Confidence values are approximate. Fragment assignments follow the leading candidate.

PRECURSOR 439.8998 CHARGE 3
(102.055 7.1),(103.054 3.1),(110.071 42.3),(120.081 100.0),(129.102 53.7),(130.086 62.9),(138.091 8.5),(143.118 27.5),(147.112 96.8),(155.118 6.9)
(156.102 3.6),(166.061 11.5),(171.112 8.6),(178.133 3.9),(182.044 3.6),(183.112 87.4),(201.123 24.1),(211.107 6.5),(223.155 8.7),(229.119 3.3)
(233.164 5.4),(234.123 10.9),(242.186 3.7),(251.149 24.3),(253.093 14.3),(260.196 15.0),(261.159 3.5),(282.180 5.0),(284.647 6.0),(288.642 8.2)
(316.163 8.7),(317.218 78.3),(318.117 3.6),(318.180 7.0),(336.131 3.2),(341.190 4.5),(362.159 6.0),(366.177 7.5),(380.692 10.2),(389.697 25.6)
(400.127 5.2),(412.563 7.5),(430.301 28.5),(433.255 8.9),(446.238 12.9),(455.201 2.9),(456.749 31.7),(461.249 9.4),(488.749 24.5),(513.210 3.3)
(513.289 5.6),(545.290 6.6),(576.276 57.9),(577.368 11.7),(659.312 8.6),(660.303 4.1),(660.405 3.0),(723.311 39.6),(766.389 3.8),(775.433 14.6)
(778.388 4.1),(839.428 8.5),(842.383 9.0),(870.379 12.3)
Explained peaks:
147.112,y1 +K
260.196,y2 +L
317.218,y3 +G
430.301,y4 +L
577.368,y5 +F
839.428,y7 +DM[+15.9949]
488.749,y8++ +H
545.290,y9++ +L
229.119,b2 +EV
129.102,y1-H2O
130.086,y1-NH3
242.186,y2-H2O
660.405,y6-CH4SO
775.433,y7-CH4SO
456.749,y8-CH4SO++
513.289,y9-CH4SO++
211.107,b2-H2O
461.249,b4-H2O
576.276,b5-H2O
288.642,b5-H2O++
723.311,b6-H2O
362.159,b6-H2O++
870.379,b7-H2O
102.055,a1
201.123,a2
143.118,internal LG-CO
171.112,internal LG
223.155,internal LH-CO
233.164,internal FL-CO
251.149,internal LH
253.093,internal HD
261.159,internal FL
318.180,internal FLG
366.177,internal LHD
400.127,internal HDM[+15.9949]
513.210,internal LHDM[+15.9949]
110.071,Imm-H
120.081,Imm-F
Best hit: EVLHDM[+15.9949]FLGLK
Assignment confidence: 99%
Mods: oxidation on M6; Calculated monoisotopic mass: 1316.6799 Da; Intensity explained: 77%; Bond coverage: 8 of 10; Residues whose order the peaks leave open: E1-V2, D5-M6

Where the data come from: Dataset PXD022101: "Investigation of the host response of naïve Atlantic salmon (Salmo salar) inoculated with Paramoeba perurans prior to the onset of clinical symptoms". Organism(s): Salmo salar. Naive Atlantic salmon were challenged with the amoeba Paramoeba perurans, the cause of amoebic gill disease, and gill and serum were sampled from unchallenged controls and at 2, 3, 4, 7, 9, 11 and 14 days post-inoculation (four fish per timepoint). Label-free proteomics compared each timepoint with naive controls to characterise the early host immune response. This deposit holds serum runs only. Sample details: material: blood serum. Enzymatic digestion was performed using trypsin. The peptide ions were fragmented by HCD; the mass spectrometer was Q Exactive.